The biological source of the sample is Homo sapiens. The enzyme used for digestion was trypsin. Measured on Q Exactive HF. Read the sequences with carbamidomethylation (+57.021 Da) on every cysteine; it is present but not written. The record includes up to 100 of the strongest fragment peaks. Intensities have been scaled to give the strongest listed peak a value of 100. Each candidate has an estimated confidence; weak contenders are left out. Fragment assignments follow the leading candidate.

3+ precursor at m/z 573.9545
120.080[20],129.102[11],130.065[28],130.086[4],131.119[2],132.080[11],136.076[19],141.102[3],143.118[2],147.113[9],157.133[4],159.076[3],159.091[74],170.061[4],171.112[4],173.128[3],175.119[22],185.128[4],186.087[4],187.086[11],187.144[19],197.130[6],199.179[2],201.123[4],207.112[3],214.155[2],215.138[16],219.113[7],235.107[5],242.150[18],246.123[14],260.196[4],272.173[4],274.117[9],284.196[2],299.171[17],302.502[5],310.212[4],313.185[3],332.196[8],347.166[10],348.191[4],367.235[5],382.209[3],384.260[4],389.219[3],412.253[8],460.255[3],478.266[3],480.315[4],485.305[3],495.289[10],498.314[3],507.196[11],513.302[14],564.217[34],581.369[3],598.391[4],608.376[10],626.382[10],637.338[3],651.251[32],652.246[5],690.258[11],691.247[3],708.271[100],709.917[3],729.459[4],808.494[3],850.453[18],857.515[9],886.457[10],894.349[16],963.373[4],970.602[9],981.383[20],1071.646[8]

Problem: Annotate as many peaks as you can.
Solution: 175.119 is y1; 347.166 is y3; 507.196 is y4; 564.217 is y5; 651.251 is y6; 708.271 is y7; 894.349 is y8; 981.383 is y9; 215.138 is b2; 513.302 is b5; 626.382 is b6; 690.258 is y7-H2O; 691.247 is y7-NH3; 963.373 is y9-H2O; 197.130 is b2-H2O; 310.212 is b3-H2O; 495.289 is b5-H2O; 608.376 is b6-H2O; 808.494 is b8-H2O; 187.144 is a2; 485.305 is a5; 598.391 is a6; 143.118 is int(GI-CO); 171.112 is int(GI); 173.128 is int(IS-CO); 186.087 is int(QG); 201.123 is int(IS); 214.155 is int(LQ-CO); 242.150 is int(LQ); 246.123 is int(SW-CO); 274.117 is int(SW); 284.196 is int(GII); 299.171 is int(LQG); 412.253 is int(LQGI); 159.091 is immonium W

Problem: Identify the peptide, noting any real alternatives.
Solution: LTLQGIISWGSGCGDR
Match confidence: 0.99

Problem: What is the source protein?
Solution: Coagulation factor XII (F12, P00748), residues 578 to 593.

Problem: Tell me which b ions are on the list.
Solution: b2, b5 and b6.

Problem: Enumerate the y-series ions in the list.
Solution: y1, y3, y4, y5, y6, y7, y8 and y9.